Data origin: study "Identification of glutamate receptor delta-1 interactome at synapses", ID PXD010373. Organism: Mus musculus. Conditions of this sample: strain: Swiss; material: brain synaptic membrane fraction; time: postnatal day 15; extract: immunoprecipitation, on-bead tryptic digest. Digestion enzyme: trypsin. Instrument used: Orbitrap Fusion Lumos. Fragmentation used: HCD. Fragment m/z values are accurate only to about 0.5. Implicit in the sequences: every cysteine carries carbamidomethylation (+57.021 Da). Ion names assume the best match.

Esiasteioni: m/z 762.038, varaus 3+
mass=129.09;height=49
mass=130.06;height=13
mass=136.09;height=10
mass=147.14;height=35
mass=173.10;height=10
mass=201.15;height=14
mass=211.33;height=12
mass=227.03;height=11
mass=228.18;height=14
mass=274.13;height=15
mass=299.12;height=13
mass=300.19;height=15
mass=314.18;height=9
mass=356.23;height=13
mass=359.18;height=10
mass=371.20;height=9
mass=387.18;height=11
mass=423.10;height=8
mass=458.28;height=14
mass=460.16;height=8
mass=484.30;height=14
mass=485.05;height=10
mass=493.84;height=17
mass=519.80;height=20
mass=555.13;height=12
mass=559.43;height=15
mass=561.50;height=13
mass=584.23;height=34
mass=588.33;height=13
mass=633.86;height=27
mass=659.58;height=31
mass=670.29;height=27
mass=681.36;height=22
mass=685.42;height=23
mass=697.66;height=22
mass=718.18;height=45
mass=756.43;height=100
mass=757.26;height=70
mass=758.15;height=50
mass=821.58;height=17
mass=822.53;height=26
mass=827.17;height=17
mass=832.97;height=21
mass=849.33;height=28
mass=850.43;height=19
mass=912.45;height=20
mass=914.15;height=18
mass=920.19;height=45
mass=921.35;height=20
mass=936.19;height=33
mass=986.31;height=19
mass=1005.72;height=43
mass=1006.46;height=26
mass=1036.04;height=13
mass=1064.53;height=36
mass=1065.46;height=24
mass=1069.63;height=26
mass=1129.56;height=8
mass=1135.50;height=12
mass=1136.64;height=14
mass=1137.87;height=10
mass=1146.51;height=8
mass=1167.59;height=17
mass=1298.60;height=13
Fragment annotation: 147.14 is y1 | 460.16 is y4 | 849.33 is y7 | 986.31 is y8 | 493.84 is y8^2 | 559.43 is y9^2 | 659.58 is y11^2 | 670.29 is b6 | 484.30 is b9^2 | 519.80 is b10^2 | 1167.59 is b11 | 584.23 is b11^2 | 1298.60 is b12 | 718.18 is b13^2 | 1005.72 is b18^2 | 1069.63 is b19^2 | 129.09 is y1-H2O | 685.42 is y6-NH3 | 756.43 is precursor-H2O^3 | 850.43 is y7 iso1
Peptide call: SHRGMTPAEAEMHFLENAKK (confidence 0.90)
PTMs: none; Elemental formula: C97H154N30O30S2; Monoisotopic mass: 2283.0889 Da; Matched intensity: 42%; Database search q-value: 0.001; Neutral mass: 2283.092 Da